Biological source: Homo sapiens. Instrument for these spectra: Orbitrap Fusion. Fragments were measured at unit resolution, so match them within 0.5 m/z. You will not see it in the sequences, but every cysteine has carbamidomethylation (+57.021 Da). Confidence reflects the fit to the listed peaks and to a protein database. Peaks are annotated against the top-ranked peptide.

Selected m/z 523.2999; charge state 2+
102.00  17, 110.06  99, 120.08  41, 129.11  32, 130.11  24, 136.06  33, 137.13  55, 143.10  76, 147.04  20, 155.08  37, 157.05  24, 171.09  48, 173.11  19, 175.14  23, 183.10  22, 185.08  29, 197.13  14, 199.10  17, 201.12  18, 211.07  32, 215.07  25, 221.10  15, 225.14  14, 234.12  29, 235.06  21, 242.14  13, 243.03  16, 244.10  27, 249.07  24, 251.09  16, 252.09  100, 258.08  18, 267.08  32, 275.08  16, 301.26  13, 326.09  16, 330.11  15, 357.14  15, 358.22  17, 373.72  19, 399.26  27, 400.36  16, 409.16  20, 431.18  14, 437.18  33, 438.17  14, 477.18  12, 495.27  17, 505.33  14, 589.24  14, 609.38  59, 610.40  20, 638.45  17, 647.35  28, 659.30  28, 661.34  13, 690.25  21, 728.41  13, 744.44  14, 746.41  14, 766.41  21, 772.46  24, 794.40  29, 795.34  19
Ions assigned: 155.08 (y1); 252.09 (y2); 399.26 (y3); 609.38 (y5); 746.41 (y6); 373.72 (y6(2+)); 171.09 (b2); 437.18 (b4); 647.35 (b6); 794.40 (b7); 137.13 (y1-H2O); 234.12 (y2-H2O); 143.10 (a2); 495.27 (y4-NH3 or y8(2+)); 110.06 (immonium H); 120.08 (immonium F); 610.40 (y5 13C); 795.34 (b7 13C)
Plausible peptides:
* GLEHPLFPK(+8) (prob. 0.99)
Calculated monoisotopic mass: 1044.5848 Da | Error: +0.5 ppm | Intensity explained: 46% | Observed mass: 1044.585 Da | Order not shown by the fragments: G1-L2, P5-L6